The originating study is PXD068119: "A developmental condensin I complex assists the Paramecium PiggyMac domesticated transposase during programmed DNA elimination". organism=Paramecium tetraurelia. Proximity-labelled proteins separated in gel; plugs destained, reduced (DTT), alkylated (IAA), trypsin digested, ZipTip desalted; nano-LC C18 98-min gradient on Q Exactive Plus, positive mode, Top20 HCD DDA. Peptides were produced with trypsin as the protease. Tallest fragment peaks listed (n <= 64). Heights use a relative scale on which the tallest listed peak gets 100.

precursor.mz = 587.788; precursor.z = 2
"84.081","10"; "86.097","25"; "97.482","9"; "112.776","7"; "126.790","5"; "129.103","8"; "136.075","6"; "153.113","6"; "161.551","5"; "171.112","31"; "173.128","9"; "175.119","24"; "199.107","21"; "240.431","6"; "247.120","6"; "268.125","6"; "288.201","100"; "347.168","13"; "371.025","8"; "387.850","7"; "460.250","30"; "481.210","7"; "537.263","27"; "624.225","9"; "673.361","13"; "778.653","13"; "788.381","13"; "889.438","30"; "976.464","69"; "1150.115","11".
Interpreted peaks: 175.119 (y1 +R); 347.168 (y3 +GD); 460.250 (y4 +L); 673.361 (y6 +NV); 788.381 (y7 +D); 889.438 (y8 +T); 976.464 (y9 +S); 537.263 (y10^2 +P); 199.107 (b2 +TP); 268.125 (b3-H2O); 171.112 (a2); 86.097 (imm L/I)
Match: TPSTDNVLGDR, 99%
Modifications: none
Formula: C47H79N15O20
Calculated monoisotopic mass: 1173.5626 Da
Cleavages seen: 8 of 10
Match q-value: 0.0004
Observed mass: 1173.561 Da